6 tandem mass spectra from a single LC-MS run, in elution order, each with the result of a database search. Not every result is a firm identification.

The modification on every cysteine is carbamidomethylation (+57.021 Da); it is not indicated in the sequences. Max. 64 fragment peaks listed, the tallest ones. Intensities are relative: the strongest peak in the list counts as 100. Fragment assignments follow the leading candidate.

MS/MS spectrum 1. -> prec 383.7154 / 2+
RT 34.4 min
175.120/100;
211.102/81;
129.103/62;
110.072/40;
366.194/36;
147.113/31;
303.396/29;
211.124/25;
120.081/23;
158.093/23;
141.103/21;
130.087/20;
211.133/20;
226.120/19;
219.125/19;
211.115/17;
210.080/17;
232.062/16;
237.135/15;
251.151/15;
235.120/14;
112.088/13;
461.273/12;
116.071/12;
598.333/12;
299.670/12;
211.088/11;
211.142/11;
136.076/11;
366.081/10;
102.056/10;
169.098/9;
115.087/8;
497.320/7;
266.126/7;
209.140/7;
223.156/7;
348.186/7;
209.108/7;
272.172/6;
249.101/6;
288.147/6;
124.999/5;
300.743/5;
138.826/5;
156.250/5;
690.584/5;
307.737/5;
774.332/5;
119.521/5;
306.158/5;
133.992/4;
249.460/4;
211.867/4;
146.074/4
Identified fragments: y1 +K at 147.11 | y3 +SN at 348.19 | y4 +L at 461.27 | y5 +H at 598.33 | y5²⁺ at 299.67 | b2 +AP at 169.10 | b3 +H at 306.16 | y1-H2O at 129.10 | y1-NH3 at 130.09 | b3-H2O at 288.15 | a2 at 141.10 | imm(H) at 110.07
Possible sequences:
* APHLSNK (prob. 0.45)

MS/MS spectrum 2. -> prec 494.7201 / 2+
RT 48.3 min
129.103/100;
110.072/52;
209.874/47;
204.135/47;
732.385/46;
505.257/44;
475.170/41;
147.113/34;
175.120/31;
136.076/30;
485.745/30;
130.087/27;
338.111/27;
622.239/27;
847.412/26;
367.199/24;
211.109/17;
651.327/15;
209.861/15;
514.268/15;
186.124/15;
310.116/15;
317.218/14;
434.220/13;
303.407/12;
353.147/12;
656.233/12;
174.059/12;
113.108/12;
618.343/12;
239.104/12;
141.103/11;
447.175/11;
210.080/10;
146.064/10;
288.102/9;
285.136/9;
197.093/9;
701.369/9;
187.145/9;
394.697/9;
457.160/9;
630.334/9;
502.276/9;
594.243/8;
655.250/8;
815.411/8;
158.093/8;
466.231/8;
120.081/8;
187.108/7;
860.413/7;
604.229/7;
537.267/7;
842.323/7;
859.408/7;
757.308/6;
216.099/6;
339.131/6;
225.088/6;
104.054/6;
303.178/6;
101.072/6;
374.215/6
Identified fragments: none
Possible sequences: no reliable match

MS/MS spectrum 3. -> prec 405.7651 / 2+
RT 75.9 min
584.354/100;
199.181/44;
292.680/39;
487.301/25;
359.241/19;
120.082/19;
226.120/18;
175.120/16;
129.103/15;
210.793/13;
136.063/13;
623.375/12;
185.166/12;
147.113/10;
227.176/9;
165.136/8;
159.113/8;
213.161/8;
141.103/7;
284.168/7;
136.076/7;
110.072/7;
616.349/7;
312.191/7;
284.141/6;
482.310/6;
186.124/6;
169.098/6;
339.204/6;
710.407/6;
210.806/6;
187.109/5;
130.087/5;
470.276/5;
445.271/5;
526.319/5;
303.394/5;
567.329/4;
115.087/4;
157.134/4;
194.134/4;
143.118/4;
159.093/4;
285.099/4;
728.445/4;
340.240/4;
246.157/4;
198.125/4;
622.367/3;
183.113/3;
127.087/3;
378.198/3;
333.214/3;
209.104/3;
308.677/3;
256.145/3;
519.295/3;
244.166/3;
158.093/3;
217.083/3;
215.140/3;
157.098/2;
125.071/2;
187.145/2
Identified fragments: y1 +R at 175.12 | y2 +A at 246.16 | y3 +I at 359.24 | y4 +Q at 487.30 | y5 +P at 584.35 | y5²⁺ at 292.68 | b2 +IL at 227.18 | y1-NH3 at 158.09 | y4-NH3 at 470.28 | y5-NH3 at 567.33 | y5-NH3²⁺ at 284.17 | a2 at 199.18 | int. PQ-CO at 198.13 | int. PQ at 226.12 | int. LPQ at 339.20
Possible sequences:
* ILPQIAR (prob. 0.90)

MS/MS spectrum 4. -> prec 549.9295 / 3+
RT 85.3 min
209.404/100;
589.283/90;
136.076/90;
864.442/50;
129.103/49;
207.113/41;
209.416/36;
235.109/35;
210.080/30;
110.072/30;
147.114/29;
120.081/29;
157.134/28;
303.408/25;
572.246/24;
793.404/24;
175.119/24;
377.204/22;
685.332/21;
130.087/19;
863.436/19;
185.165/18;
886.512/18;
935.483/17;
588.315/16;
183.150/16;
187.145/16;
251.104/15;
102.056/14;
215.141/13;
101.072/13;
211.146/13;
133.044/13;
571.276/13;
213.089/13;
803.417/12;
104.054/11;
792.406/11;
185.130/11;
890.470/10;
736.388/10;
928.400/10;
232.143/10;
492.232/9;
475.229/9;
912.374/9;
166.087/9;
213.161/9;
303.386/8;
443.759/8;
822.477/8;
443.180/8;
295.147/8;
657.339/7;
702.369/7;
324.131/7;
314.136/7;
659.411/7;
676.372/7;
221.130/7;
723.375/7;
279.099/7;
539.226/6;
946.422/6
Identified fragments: none
Possible sequences: no confident match

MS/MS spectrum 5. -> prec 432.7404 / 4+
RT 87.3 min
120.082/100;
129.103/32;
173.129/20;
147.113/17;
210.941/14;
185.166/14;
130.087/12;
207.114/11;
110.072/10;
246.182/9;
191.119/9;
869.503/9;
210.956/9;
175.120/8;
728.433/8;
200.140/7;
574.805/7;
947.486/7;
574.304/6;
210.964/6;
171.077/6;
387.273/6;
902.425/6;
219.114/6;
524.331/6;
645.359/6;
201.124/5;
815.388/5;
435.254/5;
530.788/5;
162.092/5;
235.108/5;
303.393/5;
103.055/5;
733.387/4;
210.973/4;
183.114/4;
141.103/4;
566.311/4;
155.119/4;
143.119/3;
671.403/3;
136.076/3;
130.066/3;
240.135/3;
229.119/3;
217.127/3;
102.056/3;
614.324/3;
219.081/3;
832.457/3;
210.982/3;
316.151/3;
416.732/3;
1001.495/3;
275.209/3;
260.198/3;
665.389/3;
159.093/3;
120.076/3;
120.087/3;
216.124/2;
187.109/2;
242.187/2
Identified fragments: y1 +R at 175.12 | y3 +VI at 387.27 | y4 +H at 524.33 | y5 +F at 671.40 | y7 +PT at 869.50 | y7²⁺ at 435.25 | a2 at 200.14 | imm(E) at 102.06 | imm(H) at 110.07 | imm(F) at 120.08
Possible sequences:
* NIESTSKVPTFHVIR (prob. 0.50)

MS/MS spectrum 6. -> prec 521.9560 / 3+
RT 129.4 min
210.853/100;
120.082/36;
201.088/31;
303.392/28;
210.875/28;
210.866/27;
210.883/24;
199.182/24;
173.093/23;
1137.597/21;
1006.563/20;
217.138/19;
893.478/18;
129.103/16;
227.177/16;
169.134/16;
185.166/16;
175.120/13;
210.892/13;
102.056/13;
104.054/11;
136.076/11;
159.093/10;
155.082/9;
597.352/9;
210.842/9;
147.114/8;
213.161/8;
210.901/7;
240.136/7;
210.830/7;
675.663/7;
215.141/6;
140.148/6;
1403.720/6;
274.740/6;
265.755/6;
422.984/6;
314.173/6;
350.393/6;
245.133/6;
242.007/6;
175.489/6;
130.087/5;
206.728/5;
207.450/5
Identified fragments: y1 +K at 147.11 | y8 at 893.48 | y9 +L at 1006.56 | y10 +M at 1137.60 | b2 +AE at 201.09 | b3 +L at 314.17 | y1-H2O at 129.10 | y1-NH3 at 130.09 | a2 at 173.09 | imm(E) at 102.06 | imm(M) at 104.05 | imm(F) at 120.08
Possible sequences:
* AELLMLGDFGLEKK (prob. 0.90)

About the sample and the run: Derived from Drosophila melanogaster. The study maps mitochondrial protein methylation in Drosophila larvae using stable isotope labelling of amino acids in flies (methyl-SILAF) on holidic food. These runs appear to test whether folate species contribute methyl groups to proteins: larvae were fed heavy-labelled serine and total lysates were compared with a background run. Protease for the digest: trypsin. The fragments were produced by HCD.